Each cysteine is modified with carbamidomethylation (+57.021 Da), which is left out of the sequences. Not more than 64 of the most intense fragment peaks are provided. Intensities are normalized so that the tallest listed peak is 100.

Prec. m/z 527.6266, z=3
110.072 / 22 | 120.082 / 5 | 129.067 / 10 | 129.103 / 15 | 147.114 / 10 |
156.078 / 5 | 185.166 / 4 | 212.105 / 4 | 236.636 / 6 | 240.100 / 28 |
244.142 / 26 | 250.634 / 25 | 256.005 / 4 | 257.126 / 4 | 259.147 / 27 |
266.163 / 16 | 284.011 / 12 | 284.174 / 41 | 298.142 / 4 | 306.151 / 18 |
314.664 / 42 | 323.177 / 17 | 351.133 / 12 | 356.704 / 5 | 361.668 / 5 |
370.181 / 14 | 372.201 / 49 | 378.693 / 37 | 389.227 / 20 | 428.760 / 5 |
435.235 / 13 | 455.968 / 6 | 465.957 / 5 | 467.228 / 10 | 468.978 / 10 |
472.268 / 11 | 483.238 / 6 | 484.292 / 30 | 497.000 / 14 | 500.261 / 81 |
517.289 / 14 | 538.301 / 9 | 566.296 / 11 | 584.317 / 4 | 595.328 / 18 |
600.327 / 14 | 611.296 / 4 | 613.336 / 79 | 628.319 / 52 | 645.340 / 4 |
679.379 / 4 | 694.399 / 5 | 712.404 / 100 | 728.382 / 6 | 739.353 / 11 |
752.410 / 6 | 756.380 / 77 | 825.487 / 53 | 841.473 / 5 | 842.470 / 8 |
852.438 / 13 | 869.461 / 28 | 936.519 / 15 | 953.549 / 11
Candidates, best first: {"RSQQQQLVESLHK": "99%"}
Modifications: none | Molecular formula: C66H113N23O22 | Explained intensity: 79% | Bonds covered: 10 of 12 | Taxon: Homo sapiens | Order not fixed by the main ion series: R1-S2, S10-L11
Marked peaks:
110.072 / 22 imm H | 120.082 / 5 unknown | 129.067 / 10 unknown | 129.103 / 15 y1-H2O+ | 147.114 / 10 y1+ |
156.078 / 5 unknown | 185.166 / 4 unknown | 212.105 / 4 unknown | 236.636 / 6 unknown | 240.100 / 28 unknown |
244.142 / 26 b2+ | 250.634 / 25 b4++ | 256.005 / 4 unknown | 257.126 / 4 internal QQ | 259.147 / 27 unknown |
266.163 / 16 y2-H2O+ | 284.011 / 12 unknown | 284.174 / 41 y2+ | 298.142 / 4 unknown | 306.151 / 18 b5-NH3++ |
314.664 / 42 b5++ | 323.177 / 17 unknown | 351.133 / 12 unknown | 356.704 / 5 y6++ | 361.668 / 5 unknown |
370.181 / 14 b6-NH3++ | 372.201 / 49 b3+ | 378.693 / 37 b6++ | 389.227 / 20 unknown | 428.760 / 5 unknown |
435.235 / 13 b7++ | 455.968 / 6 unknown | 465.957 / 5 unknown | 467.228 / 10 internal ESLH | 468.978 / 10 unknown |
472.268 / 11 a4+ | 483.238 / 6 b4-NH3+ | 484.292 / 30 y4+ | 497.000 / 14 unknown | 500.261 / 81 b4+ |
517.289 / 14 unknown | 538.301 / 9 unknown | 566.296 / 11 unknown | 584.317 / 4 unknown | 595.328 / 18 y5-H2O+ |
600.327 / 14 a5+ | 611.296 / 4 b5-NH3+ | 613.336 / 79 y5+ | 628.319 / 52 b5+ | 645.340 / 4 unknown |
679.379 / 4 unknown | 694.399 / 5 y6-H2O+ | 712.404 / 100 y6+ | 728.382 / 6 a6+ | 739.353 / 11 b6-NH3+ |
752.410 / 6 unknown | 756.380 / 77 b6+ | 825.487 / 53 y7+ | 841.473 / 5 a7+ | 842.470 / 8 unknown |
852.438 / 13 b7-NH3+ | 869.461 / 28 b7+ | 936.519 / 15 y8-NH3+ | 953.549 / 11 y8+

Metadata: The sample analysed here came from Homo sapiens. The fragments were produced by HCD.